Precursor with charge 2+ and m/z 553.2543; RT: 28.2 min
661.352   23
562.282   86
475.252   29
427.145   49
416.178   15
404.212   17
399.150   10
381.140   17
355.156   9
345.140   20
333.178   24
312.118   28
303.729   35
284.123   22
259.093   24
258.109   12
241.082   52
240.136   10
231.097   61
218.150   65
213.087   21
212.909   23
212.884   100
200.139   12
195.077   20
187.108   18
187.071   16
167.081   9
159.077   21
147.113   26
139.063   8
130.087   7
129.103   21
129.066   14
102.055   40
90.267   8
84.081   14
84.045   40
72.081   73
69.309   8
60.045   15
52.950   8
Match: EEADVSAADAK
Match confidence: high, 99%
Elemental formula: C44H72N12O21
Theoretical neutral mass: 1104.4935 Da
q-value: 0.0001
Source protein: Acetate kinase (ackA, A0A3F3GYV1)
Peak annotations:
- 562.282: y6
- 72.081: imm. V
- 218.150: y2
- 231.097: a2
- 241.082: b2-H2O
- 427.145: b4-H2O
- 102.055: a1
- 84.045: imm. E-H2O
- 475.252: y5
- 312.118: b3-H2O
- 147.113: y1
- 259.093: b2
- 333.178: y3
- 661.352: y7
- 159.077: int. SA
- 129.103: y1-H2O
- 345.140: int. SAAD
- 187.108: int. VS
- 404.212: y4
- 187.071: int. AD
- 60.045: imm. S
- 84.081: imm. K-NH3
- 258.109: int. AAD
- 200.139: y2-H2O
- 130.087: y1-NH3

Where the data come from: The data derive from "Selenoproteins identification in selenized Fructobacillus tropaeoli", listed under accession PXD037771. Sample: Fructobacillus tropaeoli. enzyme=trypsin. For these measurements the instrument was Q Exactive HF and fragmentation was done by HCD.